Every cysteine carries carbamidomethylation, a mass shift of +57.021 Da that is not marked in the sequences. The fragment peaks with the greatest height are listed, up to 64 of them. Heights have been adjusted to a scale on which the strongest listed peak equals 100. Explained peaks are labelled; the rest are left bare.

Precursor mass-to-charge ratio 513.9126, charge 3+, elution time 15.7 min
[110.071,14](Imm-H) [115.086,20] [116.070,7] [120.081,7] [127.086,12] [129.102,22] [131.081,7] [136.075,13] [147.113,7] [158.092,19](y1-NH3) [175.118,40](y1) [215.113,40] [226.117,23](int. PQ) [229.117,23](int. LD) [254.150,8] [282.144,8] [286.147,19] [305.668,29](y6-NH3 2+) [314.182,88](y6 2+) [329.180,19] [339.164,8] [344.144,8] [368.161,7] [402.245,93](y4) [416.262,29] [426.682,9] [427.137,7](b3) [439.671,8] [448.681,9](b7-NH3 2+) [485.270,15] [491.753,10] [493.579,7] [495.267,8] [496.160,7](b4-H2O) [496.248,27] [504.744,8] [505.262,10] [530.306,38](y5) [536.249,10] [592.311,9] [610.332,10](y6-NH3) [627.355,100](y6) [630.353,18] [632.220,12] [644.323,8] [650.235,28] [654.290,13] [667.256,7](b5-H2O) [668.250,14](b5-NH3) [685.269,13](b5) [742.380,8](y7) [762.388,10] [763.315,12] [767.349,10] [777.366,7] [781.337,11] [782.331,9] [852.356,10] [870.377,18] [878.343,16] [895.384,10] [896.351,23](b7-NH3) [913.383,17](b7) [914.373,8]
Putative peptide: ECHSK[Carbamyl]LDPQGAVR
P(correct): 0.90
Monoisotopic mass: 1538.7260 Da
Intensity explained: 51%
Cleavages seen: 7 of 12
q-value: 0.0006
Source protein: IgGFc-binding protein (FCGBP, Q9Y6R7)
Protein positions: 1077-1089
Order not fixed by the main ion series: E1-H3, S4-K5, G10-V12

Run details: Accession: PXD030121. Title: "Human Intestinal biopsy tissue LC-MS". The sample originates from Homo sapiens. The sample: material: colon biopsy tissue; clinical group: severe ulcerative colitis; treatment: none (no infliximab history). The proteins had been digested by trypsin. Recorded with HCD fragmentation (instrument: Orbitrap Exploris 480).